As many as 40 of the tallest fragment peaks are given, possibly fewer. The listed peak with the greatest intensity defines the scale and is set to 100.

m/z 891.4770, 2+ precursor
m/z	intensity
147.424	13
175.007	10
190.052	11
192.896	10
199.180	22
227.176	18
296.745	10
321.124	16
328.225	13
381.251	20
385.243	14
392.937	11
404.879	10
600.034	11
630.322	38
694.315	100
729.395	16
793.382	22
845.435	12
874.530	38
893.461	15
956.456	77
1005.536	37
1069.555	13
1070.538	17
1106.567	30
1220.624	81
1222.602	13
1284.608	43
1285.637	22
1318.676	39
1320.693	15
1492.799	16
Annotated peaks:
y6 694.315
y11-CH4SO 1220.624
y8 956.456
y11 1284.608
y6-CH4SO 630.322
y9-CH4SO 1005.536
a2 199.180
y7 793.382
b4-H2O 381.251
b2 227.176
int LTAV 385.243
y9 1069.555
b3 328.225
Assignment: ILTAVNTLYVPTSM(+15.99)SR - 90%
Theoretical neutral mass: 1780.9393 Da | Precursor error: +0.1 ppm | Explained intensity: 60% | Organism: Trichoplusia ni | Precursor neutral mass: 1780.939 Da

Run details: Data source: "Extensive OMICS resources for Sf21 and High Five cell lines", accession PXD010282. The study's record names Spodoptera frugiperda and Trichoplusia ni. Sample details: strain: High Five; material: cells; extract: tryptic peptides, high pH reversed-phase prefractionated; method: MaxQuant Andromeda peak list, HCD FTMS. Digestion: trypsin. Multiply charged fragments may be listed at their singly charged m/z, since the data were charge-deconvoluted.